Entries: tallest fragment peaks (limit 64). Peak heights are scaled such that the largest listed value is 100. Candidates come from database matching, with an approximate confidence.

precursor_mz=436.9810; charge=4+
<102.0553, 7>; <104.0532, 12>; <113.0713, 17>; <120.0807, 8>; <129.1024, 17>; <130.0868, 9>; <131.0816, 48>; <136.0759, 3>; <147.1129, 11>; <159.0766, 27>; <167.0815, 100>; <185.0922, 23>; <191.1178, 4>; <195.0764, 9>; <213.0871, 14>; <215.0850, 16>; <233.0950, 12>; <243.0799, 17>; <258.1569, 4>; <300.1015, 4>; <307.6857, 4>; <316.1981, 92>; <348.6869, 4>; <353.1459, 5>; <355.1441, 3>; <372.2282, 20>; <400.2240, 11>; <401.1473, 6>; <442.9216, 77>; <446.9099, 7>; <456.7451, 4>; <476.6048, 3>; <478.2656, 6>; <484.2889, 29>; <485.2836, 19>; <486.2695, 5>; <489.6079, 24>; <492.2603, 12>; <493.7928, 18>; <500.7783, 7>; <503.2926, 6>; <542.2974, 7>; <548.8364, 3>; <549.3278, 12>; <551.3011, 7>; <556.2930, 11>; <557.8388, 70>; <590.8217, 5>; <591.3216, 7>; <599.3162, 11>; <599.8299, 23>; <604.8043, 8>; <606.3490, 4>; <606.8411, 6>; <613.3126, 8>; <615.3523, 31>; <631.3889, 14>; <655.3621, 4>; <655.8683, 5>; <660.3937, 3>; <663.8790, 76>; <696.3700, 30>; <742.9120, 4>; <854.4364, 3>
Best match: EMGTPDVRIDTRLNK [0.99]
Theoretical neutral mass: 1743.8938 Da
Matched intensity: 67%
Bond coverage: 8 of 14
From protein: Large ribosomal subunit protein eL31 (Rpl31, P62900)
Observed mass: 1743.895 Da
Order not fixed by the main ion series: E1-M2, V7-D10, T11-L13
Peak labels: 147.1129 -> y1; 131.0816 -> y2^2+; 631.3889 -> y5; 316.1981 -> y5^2+; 557.8388 -> y9^2+; 372.2282 -> y9^3+; 615.3523 -> y10^2+; 663.8790 -> y11^2+; 442.9216 -> y11^3+; 476.6048 -> y12^3+; 742.9120 -> y13^2+; 129.1024 -> y1-H2O; 130.0868 -> y1-NH3; 307.6857 -> y5-NH3^2+; 548.8364 -> y9-H2O^2+; 549.3278 -> y9-NH3^2+; 606.3490 -> y10-H2O^2+; 606.8411 -> y10-NH3^2+; 655.3621 -> y11-NH3^2+; 243.0799 -> b2-H2O; 300.1015 -> b3-H2O; 401.1473 -> b4-H2O; 102.0553 -> a1; 233.0950 -> a2; 159.0766 -> internal-GT; 185.0922 -> internal-PD-CO; 213.0871 -> internal-PD; 258.1569 -> internal-TR; 484.2889 -> internal-DVRI; 485.2836 -> internal-TRLN; 486.2695 -> internal-RIDT; 696.3700 -> internal-PDVRID; 104.0532 -> immonium M; 655.8683 -> y11-NH3^2+ isotope

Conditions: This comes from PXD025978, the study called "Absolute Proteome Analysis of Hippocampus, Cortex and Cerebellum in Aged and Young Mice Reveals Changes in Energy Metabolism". The biological source of the sample is Mus musculus. Conditions of this sample: strain: C57BL/10J; extract: SDS lysate, MED FASP LysC and trypsin digest. The digesting enzyme was trypsin. The peptide ions were fragmented by HCD; the mass spectrometer was Q Exactive HF.